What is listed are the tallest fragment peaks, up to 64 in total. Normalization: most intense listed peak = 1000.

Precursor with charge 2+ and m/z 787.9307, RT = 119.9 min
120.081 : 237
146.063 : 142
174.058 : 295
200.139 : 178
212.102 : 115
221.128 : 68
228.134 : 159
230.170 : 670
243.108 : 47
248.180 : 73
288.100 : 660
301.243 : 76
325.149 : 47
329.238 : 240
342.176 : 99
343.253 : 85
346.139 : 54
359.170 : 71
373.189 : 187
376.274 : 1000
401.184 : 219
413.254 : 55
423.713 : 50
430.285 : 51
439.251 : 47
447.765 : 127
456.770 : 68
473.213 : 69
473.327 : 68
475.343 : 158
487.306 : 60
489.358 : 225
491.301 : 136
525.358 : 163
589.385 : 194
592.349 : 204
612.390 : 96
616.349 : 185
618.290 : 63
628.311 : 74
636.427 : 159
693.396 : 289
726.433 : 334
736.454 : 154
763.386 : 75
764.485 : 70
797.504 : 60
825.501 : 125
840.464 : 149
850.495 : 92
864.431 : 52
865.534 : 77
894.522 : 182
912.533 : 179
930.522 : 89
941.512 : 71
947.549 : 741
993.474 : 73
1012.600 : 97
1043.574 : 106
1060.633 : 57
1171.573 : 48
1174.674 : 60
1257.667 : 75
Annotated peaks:
376.274: y1 +K[TMT6plex]
475.343: y2 +V
589.385: y3 +N
736.454: y4 +F
850.495: y5 +N
947.549: y6 +P
1060.633: y7 +L
1174.674: y8 +N
174.058: b1 +[Acetyl]-M
288.100: b2 +N
401.184: b3 +I
628.311: b5 +NL
930.522: y6-NH3
146.063: a1
373.189: a3
200.139: NI-CO internal
212.102: PN internal
228.134: NI internal
342.176: NIN internal
359.170: PNF internal
473.213: PNFN internal
120.081: Imm-F
230.170: intact tag
Peptide: [Acetyl]-MNINLPNFNVK[TMT6plex]
Estimated confidence: 99%
Formula: C68[13C]4H116N17[15N]O19S | Precursor error: -1.3 ppm | Cleavages seen: 10 of 10 | Observed mass: 1573.847 Da

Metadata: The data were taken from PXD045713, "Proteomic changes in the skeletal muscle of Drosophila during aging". Origin (species): Drosophila melanogaster. Protein digestion was performed with trypsin. Measured on Orbitrap Fusion (HCD).